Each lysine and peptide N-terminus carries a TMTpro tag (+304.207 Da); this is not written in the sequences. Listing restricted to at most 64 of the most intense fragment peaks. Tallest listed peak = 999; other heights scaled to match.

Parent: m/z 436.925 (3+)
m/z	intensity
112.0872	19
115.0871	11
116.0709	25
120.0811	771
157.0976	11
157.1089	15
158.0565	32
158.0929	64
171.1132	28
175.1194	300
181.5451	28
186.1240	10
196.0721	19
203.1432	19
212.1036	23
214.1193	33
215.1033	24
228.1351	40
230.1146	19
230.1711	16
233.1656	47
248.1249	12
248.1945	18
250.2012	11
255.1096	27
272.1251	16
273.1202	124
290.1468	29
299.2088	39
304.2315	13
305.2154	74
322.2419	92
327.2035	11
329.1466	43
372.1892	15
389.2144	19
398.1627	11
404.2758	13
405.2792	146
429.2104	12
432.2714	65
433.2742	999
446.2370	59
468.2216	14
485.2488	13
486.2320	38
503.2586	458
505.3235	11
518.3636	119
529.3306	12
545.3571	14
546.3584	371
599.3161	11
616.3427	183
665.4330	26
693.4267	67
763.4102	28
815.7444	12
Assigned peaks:
m/z 175.1194: y1 +R
m/z 290.1468: y2 +D
m/z 389.2144: y3 +V
m/z 446.2370: y4 +G
m/z 503.2586: y5 +G
m/z 616.3427: y6 +L
m/z 763.4102: y7 +F
m/z 433.2742: b1 +Q
m/z 546.3584: b2 +I
m/z 693.4267: b3 +F
m/z 157.1089: y1-H2O
m/z 158.0929: y1-NH3
m/z 273.1202: y2-NH3
m/z 372.1892: y3-NH3
m/z 429.2104: y4-NH3
m/z 485.2488: y5-H2O
m/z 486.2320: y5-NH3
m/z 599.3161: y6-NH3
m/z 529.3306: b2-NH3
m/z 405.2792: a1
m/z 518.3636: a2
m/z 665.4330: a3
m/z 157.0976: GV internal
m/z 171.1132: LG internal
m/z 214.1193: GGV internal
m/z 215.1033: VD internal
m/z 228.1351: LGG internal
m/z 272.1251: GVD internal
m/z 327.2035: LGGV internal
m/z 329.1466: GGVD internal
m/z 112.0872: imm. R-NH3
m/z 120.0811: imm. F
m/z 305.2154: tag ion
Sequences that fit:
1) QIFLGGVDR | 0.99
Elemental formula: C53[13C]7H98N14[15N]2O16; Calculated mass: 1307.7522 Da; Backbone bonds with an ion: 8 of 8; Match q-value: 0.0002; Species: Mus musculus; Residues whose order the peaks leave open: none

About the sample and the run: Sample source (organism): Mus musculus. Recorded for this sample: strain: Ts65Dn x B6C3F1 offspring; material: cerebral cortex synaptic fraction; extract: Triton-insoluble synaptic fraction. Proteins were cut into peptides with trypsin. Instrument used: Orbitrap Fusion.